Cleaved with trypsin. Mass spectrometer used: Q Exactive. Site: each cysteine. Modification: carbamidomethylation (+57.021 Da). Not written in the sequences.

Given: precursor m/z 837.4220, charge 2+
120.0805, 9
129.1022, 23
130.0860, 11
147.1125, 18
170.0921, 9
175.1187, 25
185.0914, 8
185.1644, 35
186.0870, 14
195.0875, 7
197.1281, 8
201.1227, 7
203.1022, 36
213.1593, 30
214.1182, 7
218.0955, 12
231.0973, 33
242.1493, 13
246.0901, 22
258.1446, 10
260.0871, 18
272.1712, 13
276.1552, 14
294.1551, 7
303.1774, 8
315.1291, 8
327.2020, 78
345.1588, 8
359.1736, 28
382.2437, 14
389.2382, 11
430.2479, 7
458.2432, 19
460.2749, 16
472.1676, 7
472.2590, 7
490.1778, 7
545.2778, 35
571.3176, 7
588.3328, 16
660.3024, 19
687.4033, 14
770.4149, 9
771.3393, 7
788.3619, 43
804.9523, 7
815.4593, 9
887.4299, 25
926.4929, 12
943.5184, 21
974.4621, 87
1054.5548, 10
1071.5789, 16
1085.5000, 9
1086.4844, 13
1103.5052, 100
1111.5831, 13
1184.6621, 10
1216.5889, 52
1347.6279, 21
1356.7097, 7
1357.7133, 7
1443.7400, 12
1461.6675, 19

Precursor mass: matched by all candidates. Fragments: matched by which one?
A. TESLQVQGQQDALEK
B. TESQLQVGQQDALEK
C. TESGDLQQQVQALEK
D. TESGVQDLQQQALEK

C fits best. Matched b and y ion counts: 7 for A, 7 for B, 15 for C and 8 for D.

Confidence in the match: 99%
Explained peaks: 129.1022 y1-H2O; 130.0860 y1-NH3; 147.1125 y1; 203.1022 a2; 231.0973 b2; 258.1446 y2-H2O; 260.0871 SGD internal; 276.1552 y2; 389.2382 y3; 460.2749 y4; 472.1676 b5-H2O; 472.2590 y8++; 490.1778 b5; 588.3328 y5; 687.4033 y6; 815.4593 y7; 926.4929 y8-NH3; 943.5184 y8; 1054.5548 y9-NH3; 1071.5789 y9; 1184.6621 y10; 1356.7097 y12; 1357.7133 y12 isotope; 1443.7400 y13